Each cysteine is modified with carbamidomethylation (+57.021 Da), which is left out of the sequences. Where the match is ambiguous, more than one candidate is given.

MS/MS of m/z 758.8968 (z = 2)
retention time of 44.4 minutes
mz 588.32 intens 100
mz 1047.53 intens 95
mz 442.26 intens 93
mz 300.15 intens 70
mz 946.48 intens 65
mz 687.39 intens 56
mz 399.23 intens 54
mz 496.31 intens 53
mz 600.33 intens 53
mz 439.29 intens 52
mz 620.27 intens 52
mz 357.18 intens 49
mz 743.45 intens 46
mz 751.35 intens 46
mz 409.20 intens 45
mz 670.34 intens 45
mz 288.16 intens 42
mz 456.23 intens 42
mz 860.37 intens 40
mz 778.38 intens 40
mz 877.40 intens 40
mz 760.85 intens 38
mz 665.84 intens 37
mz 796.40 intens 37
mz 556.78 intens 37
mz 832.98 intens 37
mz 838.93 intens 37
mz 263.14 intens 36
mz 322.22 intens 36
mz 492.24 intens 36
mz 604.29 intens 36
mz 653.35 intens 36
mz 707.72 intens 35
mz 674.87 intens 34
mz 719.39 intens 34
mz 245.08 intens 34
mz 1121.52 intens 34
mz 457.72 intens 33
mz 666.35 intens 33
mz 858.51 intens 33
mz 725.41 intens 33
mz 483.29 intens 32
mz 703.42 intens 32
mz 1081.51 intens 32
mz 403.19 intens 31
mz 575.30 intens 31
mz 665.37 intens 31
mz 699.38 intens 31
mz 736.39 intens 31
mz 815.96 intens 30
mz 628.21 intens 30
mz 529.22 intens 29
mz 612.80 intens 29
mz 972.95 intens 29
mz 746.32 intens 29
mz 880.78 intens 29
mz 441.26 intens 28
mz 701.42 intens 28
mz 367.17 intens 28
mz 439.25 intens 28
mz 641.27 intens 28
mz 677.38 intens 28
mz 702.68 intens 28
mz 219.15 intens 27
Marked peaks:
300.15 b3
357.18 b4
588.32 y4
600.33 y10-H2O++
687.39 y5
699.38 b7
946.48 y7
1047.53 y8
Candidate: VAEGITQMVFFFK
Certainty: 99%
Modifications: none
Theoretical neutral mass: 1515.7796 Da
Matched intensity: 20%
Backbone bonds with an ion: 7 of 12
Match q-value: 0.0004
Protein: Methylglyoxal synthase (mgsA, A0A444W5S6)
Residues: 77-89
Observed mass: 1515.779 Da
Order taken from the database: V1-E3, F10-K13

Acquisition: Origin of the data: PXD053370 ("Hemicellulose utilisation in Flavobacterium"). This one is from Flavobacterium sp. F52. The enzyme used for digestion was trypsin. The peptides were measured on Orbitrap Fusion.